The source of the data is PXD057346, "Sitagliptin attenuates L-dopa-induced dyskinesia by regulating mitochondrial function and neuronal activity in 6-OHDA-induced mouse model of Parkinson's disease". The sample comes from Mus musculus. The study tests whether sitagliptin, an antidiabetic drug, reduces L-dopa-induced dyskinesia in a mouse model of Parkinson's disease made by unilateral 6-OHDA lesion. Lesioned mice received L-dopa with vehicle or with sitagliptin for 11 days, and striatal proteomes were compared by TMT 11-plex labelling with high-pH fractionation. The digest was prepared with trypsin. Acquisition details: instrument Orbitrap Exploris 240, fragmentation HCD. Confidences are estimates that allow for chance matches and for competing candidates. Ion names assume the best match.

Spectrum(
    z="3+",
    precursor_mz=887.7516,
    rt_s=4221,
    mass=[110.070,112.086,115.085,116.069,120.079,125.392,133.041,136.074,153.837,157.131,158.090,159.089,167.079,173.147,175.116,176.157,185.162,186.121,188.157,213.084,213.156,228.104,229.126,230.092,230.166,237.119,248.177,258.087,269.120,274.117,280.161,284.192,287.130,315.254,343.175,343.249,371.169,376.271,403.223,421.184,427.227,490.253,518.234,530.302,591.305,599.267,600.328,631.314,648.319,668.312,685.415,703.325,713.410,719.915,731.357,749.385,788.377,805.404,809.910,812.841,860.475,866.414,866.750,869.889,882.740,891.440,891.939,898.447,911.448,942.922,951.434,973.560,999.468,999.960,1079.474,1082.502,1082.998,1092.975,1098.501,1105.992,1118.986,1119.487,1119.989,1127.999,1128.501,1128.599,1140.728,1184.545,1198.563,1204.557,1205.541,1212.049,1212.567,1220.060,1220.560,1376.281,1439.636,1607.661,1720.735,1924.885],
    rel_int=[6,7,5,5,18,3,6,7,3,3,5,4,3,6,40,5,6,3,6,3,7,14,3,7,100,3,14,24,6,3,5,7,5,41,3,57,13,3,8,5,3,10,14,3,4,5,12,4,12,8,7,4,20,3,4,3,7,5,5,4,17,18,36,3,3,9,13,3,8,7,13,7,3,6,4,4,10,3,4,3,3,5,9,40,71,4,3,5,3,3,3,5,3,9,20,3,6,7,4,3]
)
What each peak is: 112.086 immonium R-NH3, 120.079 immonium F, 133.041 immonium C(cam), 136.074 immonium Y, 158.090 y1-NH3, 175.116 y1, 230.166 intact tag, 237.119 y4-NH3++, 287.130 y2-NH3, 315.254 a1, 343.249 b1, 371.169 PC[+57.0215]I internal, 403.223 y3, 421.184 C[+57.0215]IF internal, 490.253 y4, 518.234 PC[+57.0215]IF internal, 591.305 y5, 600.328 b3, 631.314 PC[+57.0215]IFI internal, 648.319 y6, 685.415 a4, 713.410 b4, 731.357 y7-CH4SO, 788.377 y8-CH4SO, 860.475 b5, 866.414 p-CH4SO+++, 866.750 p-CH4SO+++ 13C, 951.434 y9-CH4SO, 973.560 b6
Match: [+229.1629]-LPC[+57.0215]IFIC[+57.0215]ENNRYGM[+15.9949]GTSVER [99%]
Elemental formula: C110[13C]4H182N31[15N]O35S3
Theoretical neutral mass: 2660.2712 Da
Intensity explained: 51%
Cleavages seen: 10 of 19
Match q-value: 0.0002
Organism: Mus musculus
Measured neutral mass: 2660.233 Da
Order not shown by the fragments: P2-C3, C7-M14, V18-E19